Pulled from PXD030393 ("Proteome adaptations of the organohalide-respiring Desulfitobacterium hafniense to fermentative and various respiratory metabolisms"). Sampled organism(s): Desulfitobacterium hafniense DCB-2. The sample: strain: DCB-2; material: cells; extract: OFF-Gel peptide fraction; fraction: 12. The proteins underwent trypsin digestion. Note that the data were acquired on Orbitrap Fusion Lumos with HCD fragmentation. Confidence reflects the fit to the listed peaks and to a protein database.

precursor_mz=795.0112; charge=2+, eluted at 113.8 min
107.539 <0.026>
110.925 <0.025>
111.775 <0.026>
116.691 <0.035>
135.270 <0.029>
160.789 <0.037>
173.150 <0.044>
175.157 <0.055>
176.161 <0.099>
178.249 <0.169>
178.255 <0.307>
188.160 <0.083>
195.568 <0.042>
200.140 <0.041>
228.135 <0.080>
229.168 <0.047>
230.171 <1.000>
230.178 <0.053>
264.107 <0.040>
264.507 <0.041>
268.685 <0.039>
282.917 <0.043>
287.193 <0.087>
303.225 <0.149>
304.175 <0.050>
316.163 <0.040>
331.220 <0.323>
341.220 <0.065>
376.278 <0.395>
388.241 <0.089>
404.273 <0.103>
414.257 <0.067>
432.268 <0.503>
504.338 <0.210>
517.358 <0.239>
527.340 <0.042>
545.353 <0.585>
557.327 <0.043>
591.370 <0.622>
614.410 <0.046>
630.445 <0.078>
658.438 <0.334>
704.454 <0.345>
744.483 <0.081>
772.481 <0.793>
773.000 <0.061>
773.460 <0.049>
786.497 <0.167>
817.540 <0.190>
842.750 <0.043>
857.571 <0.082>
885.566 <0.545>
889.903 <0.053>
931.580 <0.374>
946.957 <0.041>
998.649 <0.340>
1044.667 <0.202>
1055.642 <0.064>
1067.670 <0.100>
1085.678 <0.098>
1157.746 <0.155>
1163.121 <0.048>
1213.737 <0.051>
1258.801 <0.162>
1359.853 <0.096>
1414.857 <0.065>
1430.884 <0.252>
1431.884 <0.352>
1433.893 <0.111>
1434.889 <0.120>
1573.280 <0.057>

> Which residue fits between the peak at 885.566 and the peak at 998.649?
Subtraction gives 113.083, which matches the residue mass of leucine or isoleucine (L/I) (113.084).

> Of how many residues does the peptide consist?
The peptide is 10 residues long.

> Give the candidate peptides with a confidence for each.
(+229.16)-TTLLNLLSQK(+229.16)
Chance of being right: 0.99
Competing matches: -

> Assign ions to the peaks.
y1 = 376.278, y2 = 504.338, y3 = 591.370, y4 = 704.454, y5 = 817.540, y6 = 931.580, y7 = 1044.667, y8 = 1157.746, y9 = 1258.801, b1 = 331.220, b2 = 432.268, b3 = 545.353, b4 = 658.438, b5 = 772.481, b6 = 885.566, b7 = 998.649, b8 = 1085.678, b9 = 1213.737, b2-H2O = 414.257, b3-H2O = 527.340, b8-H2O = 1067.670, a1 = 303.225, a2 = 404.273, a3 = 517.358, a4 = 630.445, a5 = 744.483, a6 = 857.571, p-NH3^2 = 786.497, LN-CO internal = 200.140, LN internal = 228.135, LLN internal = 341.220, tag ion = 230.171

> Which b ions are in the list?
b1, b2, b3, b4, b5, b6, b7, b8 and b9.

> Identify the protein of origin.
ABC transporter related (Dhaf_1085, B8FZS1), residues 27 to 36.

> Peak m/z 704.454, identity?
The peak at m/z 704.454 is assigned to y4, which represents the last 4 residues (LSQK), charge 1+.